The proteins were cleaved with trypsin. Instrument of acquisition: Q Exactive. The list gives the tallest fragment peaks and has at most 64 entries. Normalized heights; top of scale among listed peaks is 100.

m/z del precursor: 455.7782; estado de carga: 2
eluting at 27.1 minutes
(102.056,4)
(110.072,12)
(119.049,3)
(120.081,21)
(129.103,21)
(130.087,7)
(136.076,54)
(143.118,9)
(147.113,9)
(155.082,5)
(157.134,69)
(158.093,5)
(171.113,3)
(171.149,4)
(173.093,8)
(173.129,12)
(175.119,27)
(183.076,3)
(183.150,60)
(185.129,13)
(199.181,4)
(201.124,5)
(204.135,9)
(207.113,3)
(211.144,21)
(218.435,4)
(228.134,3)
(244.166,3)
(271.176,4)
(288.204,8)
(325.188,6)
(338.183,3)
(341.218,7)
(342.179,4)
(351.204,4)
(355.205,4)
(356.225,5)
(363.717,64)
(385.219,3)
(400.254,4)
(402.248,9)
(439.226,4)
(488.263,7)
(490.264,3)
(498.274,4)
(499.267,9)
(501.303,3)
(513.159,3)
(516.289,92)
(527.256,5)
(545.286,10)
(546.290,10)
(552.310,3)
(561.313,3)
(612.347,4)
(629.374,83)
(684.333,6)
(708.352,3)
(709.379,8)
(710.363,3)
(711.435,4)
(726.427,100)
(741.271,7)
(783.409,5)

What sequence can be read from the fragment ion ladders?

For the precursor at m/z 455.7782 in charge state 2+, the neutral mass is 909.542 Da.

Start at 19.018 (water plus a proton) and follow the y series from the C-terminus:
y1 175.119: +156.101 = R
y2 288.204: +113.085 = L/I
y3 402.248: +114.044 = N
y4 516.289: +114.041 = N
y5 629.374: +113.085 = L/I
y6 726.427: +97.053 = P
Last y ion to whole peptide (MH+): 184.12 = a gap that fits A + L/I (order open)

Putting the steps together: {184.12}PLNNLR. This is not a full sequence. Leu and Ile weigh the same, so both are written L.

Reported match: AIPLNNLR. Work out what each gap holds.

184.12: AI, 184.121 by calculation
Its calculated mass is 909.540 Da, and the precursor gives 909.542.

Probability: 0.99
Peak identities:
175.119 y1
288.204 y2
402.248 y3
516.289 y4
629.374 y5
726.427 y6
363.717 y6++
185.129 b2
158.093 y1-NH3
271.176 y2-NH3
385.219 y3-NH3
499.267 y4-NH3
612.347 y5-NH3
355.205 y6-NH3++
157.134 a2
183.150 int(IP-CO)
211.144 int(IP)
228.134 int(LN)
325.188 int(PLN)
342.179 int(LNN)